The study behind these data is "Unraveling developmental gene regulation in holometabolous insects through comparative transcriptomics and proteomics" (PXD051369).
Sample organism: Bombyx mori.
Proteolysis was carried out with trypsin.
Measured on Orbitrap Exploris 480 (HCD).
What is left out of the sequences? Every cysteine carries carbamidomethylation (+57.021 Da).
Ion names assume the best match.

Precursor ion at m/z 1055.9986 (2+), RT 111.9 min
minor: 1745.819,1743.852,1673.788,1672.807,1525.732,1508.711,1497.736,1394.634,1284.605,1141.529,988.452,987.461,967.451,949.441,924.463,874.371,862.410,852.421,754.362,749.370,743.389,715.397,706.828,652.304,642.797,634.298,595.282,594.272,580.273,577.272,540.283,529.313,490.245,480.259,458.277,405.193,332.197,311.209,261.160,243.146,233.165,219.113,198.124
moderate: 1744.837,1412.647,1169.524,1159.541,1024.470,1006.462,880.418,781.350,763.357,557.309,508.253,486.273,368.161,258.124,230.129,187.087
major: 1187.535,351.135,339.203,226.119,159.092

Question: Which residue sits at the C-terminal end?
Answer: Y (tyrosine).

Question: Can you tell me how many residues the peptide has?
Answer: The peptide has 19 residues.

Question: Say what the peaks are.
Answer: 159.09 = imm(W), 198.12 = int(PQ-28), 219.11 = int(FA), 226.12 = int(PQ), 230.13 = int(AW-28), 233.17 = int(LF-28), 258.12 = int(AW), 261.16 = int(LF), 332.20 = int(LFA), 339.20 = int(PQL), 368.16 = y2, 405.19 = int(FAW), 480.26 = a5, 486.27 = int(PQLF), 490.25 = b5-18, 508.25 = b5, 557.31 = int(PQLFA), 577.27 = b6-18, 594.27 = b12^2, 595.28 = b6, 634.30 = b7-18, 642.80 = b13^2, 652.30 = b7, 706.83 = b14^2, 743.39 = int(PQLFAW), 754.36 = b15-18^2, 781.35 = b8, 852.42 = a9, 862.41 = b9-18, 880.42 = b9, 924.46 = y7, 949.44 = b10-18, 967.45 = b10, 1006.46 = b11-18, 1024.47 = b11, 1159.54 = a12, 1169.52 = b12-18, 1187.54 = b12, 1394.63 = b14-18, 1412.65 = b14, 1497.74 = a15, 1508.71 = b15-17, 1525.73 = b15, 1672.81 = b16, 1743.85 = b17

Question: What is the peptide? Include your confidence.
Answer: EALGHSGEVSGYPQLFAWY
Reliability: secure
Next best: none close

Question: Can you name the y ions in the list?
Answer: y2 and y7.

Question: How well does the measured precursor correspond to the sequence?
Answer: The computed m/z is 1055.9971; the error is therefore +1.4 ppm.

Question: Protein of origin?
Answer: Low molecular mass lipoprotein PBMHP-6 (P09334), residues 234 to 252; it is shared, with other genes numbering 2.